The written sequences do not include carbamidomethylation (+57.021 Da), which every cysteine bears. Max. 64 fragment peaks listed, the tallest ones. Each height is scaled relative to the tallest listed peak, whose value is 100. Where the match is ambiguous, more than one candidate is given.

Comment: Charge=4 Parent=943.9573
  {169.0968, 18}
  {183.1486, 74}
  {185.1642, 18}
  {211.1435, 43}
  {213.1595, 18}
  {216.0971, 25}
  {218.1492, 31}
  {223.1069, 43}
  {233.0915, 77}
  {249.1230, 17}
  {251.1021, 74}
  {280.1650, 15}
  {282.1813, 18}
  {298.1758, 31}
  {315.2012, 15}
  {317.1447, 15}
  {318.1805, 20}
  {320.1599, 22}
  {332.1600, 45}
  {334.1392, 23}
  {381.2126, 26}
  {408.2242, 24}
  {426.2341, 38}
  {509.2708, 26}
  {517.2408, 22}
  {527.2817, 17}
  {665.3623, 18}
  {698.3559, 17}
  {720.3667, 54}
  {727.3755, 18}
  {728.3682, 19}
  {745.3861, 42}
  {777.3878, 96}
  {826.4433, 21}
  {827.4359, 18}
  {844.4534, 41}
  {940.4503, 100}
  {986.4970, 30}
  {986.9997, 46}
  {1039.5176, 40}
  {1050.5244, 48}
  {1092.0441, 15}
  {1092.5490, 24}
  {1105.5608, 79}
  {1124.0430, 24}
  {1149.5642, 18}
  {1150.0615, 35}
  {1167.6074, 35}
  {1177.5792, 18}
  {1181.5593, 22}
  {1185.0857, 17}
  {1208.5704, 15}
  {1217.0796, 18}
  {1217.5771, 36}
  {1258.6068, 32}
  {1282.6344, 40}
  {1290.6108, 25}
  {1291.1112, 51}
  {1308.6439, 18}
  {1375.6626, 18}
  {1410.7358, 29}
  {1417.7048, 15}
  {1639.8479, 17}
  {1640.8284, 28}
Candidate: YSVPLSQTFAVFADM(+15.99)GAGFQTQKDKVYGPGNAYAK (high)
Modifications: oxidation on M15
Elemental formula: C172H254N42O52S
Monoisotopic mass: 3771.8243 Da
Share of listed intensity explained: 74%
From protein: Outer membrane protein beta-barrel domain-containing protein (Fjoh_1517, A5FJR6)
Location: 96-130
Precursor neutral mass: 3771.800 Da
Order taken from the database: Y1-S2, V3-F9, A10-V11, G16-A17, G18-Q20, T21-Q22, P29-A32, A34-K35
Peak assignments: 218.1492 = y2, 381.2126 = y3, 720.3667 = y7, 777.3878 = y8, 940.4503 = y9, 1039.5176 = y10, 1167.6074 = y11, 1282.6344 = y12, 1410.7358 = y13, 1639.8479 = y15, 986.4970 = y18 2+, 1050.5244 = y20 2+, 1124.0430 = y21 2+, 1181.5593 = y22 2+, 1217.0796 = y23 2+, 1290.6108 = y24 2+, 1375.6626 = y26 2+, 251.1021 = b2, 1092.0441 = y21-CH4SO 2+, 1149.5642 = y22-CH4SO 2+, 1208.5704 = y23-NH3 2+, 1258.6068 = y24-CH4SO 2+, 233.0915 = b2-H2O, 332.1600 = b3-H2O, 223.1069 = a2, 183.1486 = internal PL-CO, 211.1435 = internal PL, 216.0971 = internal SQ, 249.1230 = internal TF, 280.1650 = internal PLS-H2O, 298.1758 = internal PLS, 317.1447 = internal SQT, 318.1805 = internal FAV, 320.1599 = internal TFA, 334.1392 = internal FAD, 426.2341 = internal PLSQ, 527.2817 = internal PLSQT, 986.9997 = y18 2+ isotope, 1092.5490 = y21-CH4SO 2+ isotope, 1150.0615 = y22-CH4SO 2+ isotope, 1217.5771 = y23 2+ isotope, 1291.1112 = y24 2+ isotope

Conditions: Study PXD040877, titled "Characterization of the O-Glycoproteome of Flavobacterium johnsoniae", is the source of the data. The specimen is from Flavobacterium johnsoniae UW101. The sample: strain: UW101; extract: SDS-PAGE gel bands, trypsin digest. The digest was prepared with trypsin. Source instrument: Orbitrap Fusion Lumos.